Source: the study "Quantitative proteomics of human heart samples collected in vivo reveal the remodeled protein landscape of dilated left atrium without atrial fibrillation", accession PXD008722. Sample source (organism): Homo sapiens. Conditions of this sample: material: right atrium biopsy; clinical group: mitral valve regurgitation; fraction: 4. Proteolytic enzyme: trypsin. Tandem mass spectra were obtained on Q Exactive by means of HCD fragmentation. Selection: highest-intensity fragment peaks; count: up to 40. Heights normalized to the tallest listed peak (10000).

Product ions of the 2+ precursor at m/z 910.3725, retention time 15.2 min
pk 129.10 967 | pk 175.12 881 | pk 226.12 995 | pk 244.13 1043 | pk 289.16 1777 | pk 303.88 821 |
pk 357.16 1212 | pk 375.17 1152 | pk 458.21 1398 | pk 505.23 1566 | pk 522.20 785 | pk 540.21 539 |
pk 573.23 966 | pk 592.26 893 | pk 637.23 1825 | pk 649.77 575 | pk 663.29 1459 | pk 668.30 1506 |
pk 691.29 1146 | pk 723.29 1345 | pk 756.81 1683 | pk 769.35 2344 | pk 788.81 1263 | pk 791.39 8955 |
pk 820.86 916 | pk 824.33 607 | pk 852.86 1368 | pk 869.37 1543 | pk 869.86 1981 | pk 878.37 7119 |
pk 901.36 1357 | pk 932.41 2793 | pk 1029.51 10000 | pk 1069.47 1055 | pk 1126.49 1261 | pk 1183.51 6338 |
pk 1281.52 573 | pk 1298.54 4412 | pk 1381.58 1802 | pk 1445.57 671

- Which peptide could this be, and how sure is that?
  DKMM[+15.9949]N[+0.9840]GGHYTYSENR - 0.99

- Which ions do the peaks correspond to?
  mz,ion
878.37,parent-CH4SO++
1183.51,y10+
1298.54,y11+
932.41,y7+
769.35,y6+
637.23,b5+
1381.58,y12-CH4SO+
289.16,y2+
756.81,y13-CH4SO++
505.23,y4+
668.30,y5+
458.21,b4-CH4SO+
852.86,y14++
901.36,parent-H2O++
723.29,y12++
788.81,y13++
1126.49,y9+
357.16,b3-H2O+
375.17,b3+
691.29,y12-CH4SO++
1069.47,y8+
244.13,b2+
226.12,b2-H2O+
573.23,b5-CH4SO+
820.86,y14-CH4SO++
592.26,y10++
175.12,y1+
522.20,b4+
1445.57,y12+
824.33,b8-CH4SO+
649.77,y11++
1281.52,y11-NH3+

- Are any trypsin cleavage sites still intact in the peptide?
  1 in total, after K2.